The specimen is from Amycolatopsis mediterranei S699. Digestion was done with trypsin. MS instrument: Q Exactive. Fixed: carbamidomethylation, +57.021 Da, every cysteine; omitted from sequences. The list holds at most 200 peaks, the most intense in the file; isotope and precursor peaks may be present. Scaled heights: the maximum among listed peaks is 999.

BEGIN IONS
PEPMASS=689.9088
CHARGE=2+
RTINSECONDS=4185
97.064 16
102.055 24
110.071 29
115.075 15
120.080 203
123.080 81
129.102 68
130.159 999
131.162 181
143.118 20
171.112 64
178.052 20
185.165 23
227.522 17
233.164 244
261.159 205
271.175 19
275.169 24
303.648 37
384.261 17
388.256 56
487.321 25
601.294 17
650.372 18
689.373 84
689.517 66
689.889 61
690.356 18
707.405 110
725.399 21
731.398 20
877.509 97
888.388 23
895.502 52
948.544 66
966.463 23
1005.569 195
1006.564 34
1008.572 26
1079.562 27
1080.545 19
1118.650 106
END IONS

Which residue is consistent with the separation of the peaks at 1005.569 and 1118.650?
Measured gap 113.081 versus residue mass 113.084: a match to leucine or isoleucine (L/I).

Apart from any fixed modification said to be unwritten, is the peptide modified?
No, none.

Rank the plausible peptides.
FLLGAGLGYVLGAK, 99%

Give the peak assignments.
275.17 is y3; 388.26 is y4; 487.32 is y5; 707.41 is y7; 877.51 is y9; 948.54 is y10; 1005.57 is y11; 1118.65 is y12; 261.16 is b2; 129.10 is y1-18; 233.16 is a2; 143.12 is internal-LG-28; 171.11 is internal-LG; 120.08 is imm(F); 1006.56 is y11 M+1

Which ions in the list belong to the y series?
y3, y4, y5, y7, y9, y10, y11 and y12.

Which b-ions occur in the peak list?
b2.